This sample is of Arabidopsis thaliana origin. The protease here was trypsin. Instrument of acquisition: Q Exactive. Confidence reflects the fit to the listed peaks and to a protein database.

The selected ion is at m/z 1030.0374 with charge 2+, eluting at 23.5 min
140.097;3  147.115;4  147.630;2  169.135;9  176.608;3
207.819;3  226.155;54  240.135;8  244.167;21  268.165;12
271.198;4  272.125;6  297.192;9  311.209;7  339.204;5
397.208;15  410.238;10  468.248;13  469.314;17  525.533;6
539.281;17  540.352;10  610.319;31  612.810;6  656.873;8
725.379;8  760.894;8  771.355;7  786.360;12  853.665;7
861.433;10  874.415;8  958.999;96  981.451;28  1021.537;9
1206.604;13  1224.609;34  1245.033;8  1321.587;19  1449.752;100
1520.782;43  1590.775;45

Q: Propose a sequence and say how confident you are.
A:
* AAPVAEAPKPAEEEEAPKPK [confident, 99%]

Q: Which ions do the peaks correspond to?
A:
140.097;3 [n/a]  147.115;4 [y1]  147.630;2 [n/a]  169.135;9 [n/a]  176.608;3 [n/a]
207.819;3 [n/a]  226.155;54 [y2-H2O]  240.135;8 [b3]  244.167;21 [y2]  268.165;12 [int. APV]
271.198;4 [n/a]  272.125;6 [int. AEA]  297.192;9 [int. APK]  311.209;7 [a4]  339.204;5 [b4]
397.208;15 [int. PVAE]  410.238;10 [b5]  468.248;13 [int. PVAEA]  469.314;17 [y4]  525.533;6 [n/a]
539.281;17 [b6]  540.352;10 [y5]  610.319;31 [b7]  612.810;6 [y11²⁺]  656.873;8 [n/a]
725.379;8 [y13²⁺]  760.894;8 [y14²⁺]  771.355;7 [n/a]  786.360;12 [n/a]  853.665;7 [n/a]
861.433;10 [n/a]  874.415;8 [n/a]  958.999;96 [y18²⁺]  981.451;28 [n/a]  1021.537;9 [parent-NH3²⁺]
1206.604;13 [y11-H2O]  1224.609;34 [y11]  1245.033;8 [n/a]  1321.587;19 [n/a]  1449.752;100 [y13]
1520.782;43 [y14]  1590.775;45 [b16]

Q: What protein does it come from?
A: Probable elongation factor 1-gamma 2 (At1g57720, Q9FVT2), residues 233 to 252; it is shared, with other genes numbering 3.